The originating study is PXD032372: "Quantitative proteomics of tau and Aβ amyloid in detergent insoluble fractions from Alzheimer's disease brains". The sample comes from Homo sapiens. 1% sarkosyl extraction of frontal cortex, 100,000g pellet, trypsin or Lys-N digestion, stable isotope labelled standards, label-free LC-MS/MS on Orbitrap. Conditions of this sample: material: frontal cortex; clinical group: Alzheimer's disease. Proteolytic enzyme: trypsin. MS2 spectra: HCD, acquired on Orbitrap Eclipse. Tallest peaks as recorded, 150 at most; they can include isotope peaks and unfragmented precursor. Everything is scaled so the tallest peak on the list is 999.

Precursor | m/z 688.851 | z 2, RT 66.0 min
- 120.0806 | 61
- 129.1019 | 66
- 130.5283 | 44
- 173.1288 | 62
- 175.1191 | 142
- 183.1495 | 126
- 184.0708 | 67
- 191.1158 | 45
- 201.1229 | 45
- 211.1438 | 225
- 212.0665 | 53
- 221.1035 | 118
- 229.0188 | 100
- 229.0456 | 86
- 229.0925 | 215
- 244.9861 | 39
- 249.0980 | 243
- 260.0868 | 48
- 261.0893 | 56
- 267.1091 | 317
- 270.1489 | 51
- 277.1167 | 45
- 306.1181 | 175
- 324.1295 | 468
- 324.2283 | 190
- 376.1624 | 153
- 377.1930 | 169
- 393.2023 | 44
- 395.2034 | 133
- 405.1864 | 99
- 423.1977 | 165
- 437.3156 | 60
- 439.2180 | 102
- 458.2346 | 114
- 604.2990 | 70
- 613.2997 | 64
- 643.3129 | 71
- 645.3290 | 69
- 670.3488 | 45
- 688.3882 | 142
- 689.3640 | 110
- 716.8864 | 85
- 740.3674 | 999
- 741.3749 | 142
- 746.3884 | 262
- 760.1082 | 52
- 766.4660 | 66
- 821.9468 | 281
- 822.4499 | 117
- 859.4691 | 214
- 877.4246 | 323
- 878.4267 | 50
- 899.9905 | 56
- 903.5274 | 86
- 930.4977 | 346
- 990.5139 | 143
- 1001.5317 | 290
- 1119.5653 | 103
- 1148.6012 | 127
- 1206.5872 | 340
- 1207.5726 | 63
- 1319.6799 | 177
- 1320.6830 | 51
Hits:
1. NNFAALTNLQDR (confidence 99%)
Mods: none | Formula: C58H93N19O20 | Protein: 3',5'-cyclic-AMP phosphodiesterase 4D (PDE4D, Q08499) | Protein positions: 238-249
Peak labels: 120.0806 = immonium F | 175.1191 = y1+ | 212.0665 = b2-NH3+ | 229.0925 = b2+ | 376.1624 = b3+ | 613.2997 = b6-H2O+ | 645.3290 = y5+ | 746.3884 = y6+ | 859.4691 = y7+ | 930.4977 = y8+ | 1001.5317 = y9+ | 1148.6012 = y10+
Probably co-isolated: EHGVPILISEIHPGQPADR [z=3] - 267.1091 = b2+ | 324.1295 = b3+ | 423.1977 = b4+ | 458.2346 = y4+ | 643.3129 = y6+ | 740.3674 = y7+ | 877.4246 = y8+ | 990.5139 = y9+ | 1206.5872 = y11+